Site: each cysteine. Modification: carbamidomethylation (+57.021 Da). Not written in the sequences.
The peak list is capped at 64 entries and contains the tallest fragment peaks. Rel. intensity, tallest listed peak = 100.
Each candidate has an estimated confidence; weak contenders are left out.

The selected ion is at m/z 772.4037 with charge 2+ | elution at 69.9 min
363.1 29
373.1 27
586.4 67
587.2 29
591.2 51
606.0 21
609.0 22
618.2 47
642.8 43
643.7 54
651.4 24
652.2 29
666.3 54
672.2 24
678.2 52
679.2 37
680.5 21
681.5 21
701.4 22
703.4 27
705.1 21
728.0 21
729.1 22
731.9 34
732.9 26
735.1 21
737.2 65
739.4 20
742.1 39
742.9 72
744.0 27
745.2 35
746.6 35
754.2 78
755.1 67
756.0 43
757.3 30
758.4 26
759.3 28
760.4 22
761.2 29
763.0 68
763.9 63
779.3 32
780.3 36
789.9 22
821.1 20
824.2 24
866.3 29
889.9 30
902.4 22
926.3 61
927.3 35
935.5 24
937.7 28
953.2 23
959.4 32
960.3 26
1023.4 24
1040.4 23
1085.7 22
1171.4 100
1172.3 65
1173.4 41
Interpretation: LVYELFTSDLTSR, 0.99
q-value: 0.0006
Observed mass: 1542.793 Da
Order not fixed by the main ion series: L1-V2, Y3-L5, D9-L10, T11-R13
What each peak is:
363.1	y3
591.2	y5
678.2	y6
779.3	y7
926.3	y8
666.3	y11++
618.2	b5
866.3	b7
953.2	b8
761.2	y7-H2O
935.5	b8-H2O
763.0	prec-H2O++
927.3	y8 isotope

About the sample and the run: The proteins underwent trypsin digestion. Spectra were acquired by CID fragmentation. Fragment tolerance: 0.5 m/z.